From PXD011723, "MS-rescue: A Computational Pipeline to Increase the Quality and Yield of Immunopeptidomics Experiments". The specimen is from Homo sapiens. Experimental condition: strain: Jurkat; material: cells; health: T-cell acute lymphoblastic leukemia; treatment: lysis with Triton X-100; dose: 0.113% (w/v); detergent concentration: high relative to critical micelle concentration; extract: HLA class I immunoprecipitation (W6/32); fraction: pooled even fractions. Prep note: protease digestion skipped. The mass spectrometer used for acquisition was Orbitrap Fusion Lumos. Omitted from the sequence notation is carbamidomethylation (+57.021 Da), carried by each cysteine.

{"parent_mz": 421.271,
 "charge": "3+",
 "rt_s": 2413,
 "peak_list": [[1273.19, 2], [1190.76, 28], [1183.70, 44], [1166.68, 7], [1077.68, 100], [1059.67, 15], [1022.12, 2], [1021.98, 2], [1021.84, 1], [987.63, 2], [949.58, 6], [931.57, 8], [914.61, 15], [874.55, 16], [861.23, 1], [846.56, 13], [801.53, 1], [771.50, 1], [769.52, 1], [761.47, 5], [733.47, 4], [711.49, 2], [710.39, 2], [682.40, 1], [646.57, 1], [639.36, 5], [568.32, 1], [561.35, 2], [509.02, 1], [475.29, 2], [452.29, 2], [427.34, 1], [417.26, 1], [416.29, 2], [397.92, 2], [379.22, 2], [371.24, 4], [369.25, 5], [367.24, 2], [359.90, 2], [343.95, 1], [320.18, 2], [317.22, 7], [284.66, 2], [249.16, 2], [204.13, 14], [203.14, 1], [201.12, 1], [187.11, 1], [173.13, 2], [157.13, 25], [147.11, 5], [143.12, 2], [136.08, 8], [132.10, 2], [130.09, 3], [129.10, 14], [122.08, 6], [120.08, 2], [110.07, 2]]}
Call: ALYLRKTVLGK
Probability: 98%
Lower-ranked matches: nothing close
Molecular formula: C59H104N16O14
Monoisotopic mass: 1260.7918 Da
Intensity explained: 59%
Backbone bonds with an ion: 8 of 10
Measured neutral mass: 1260.791 Da
Explained peaks: {"147.11": "y1+", "204.13": "y2+", "317.22": "y3+", "416.29": "y4+", "801.53": "y7+", "914.61": "y8+", "1077.68": "y9+", "359.90": "y9+++", "1190.76": "y10+", "129.10": "y1-H2O+", "130.09": "y1-NH3+", "187.11": "y2-NH3+", "1059.67": "y9-H2O+", "157.13": "a2+", "173.13": "int(TV-CO)", "201.12": "int(TV)", "561.35": "int(YLRK)", "136.08": "imm(Y)"}